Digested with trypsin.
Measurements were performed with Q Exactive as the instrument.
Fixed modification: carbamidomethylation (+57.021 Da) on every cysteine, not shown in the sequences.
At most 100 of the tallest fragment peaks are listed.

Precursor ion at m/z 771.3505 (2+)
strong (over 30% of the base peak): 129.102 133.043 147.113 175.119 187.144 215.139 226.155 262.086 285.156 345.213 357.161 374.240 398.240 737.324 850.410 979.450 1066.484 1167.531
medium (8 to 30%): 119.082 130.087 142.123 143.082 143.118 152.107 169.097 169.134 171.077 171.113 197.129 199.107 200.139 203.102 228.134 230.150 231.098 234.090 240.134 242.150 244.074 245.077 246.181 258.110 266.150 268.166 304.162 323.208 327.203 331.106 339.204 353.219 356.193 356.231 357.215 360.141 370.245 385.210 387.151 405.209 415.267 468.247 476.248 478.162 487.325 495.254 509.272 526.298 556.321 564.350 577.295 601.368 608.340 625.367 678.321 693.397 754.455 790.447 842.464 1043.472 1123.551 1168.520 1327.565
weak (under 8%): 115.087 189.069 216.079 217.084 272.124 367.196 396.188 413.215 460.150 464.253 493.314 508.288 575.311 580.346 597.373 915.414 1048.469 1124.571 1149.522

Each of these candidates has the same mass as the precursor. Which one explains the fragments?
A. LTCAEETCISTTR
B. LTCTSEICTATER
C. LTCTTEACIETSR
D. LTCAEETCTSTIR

The answer is B.

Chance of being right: 0.99
Peak labels:
175.12 → y1 +R
304.16 → y2 +E
405.21 → y3 +T
476.25 → y4 +A
577.30 → y5 +T
737.32 → y6 +C
850.41 → y7 +I
979.45 → y8 +E
1066.48 → y9 +S
1167.53 → y10 +T
1327.57 → y11 +C
215.14 → b2 +LT
1048.47 → y9-H2O
1149.52 → y10-H2O
197.13 → b2-H2O
357.16 → b3-H2O
187.14 → a2
478.16 → internal CTSE
133.04 → imm. C(cam)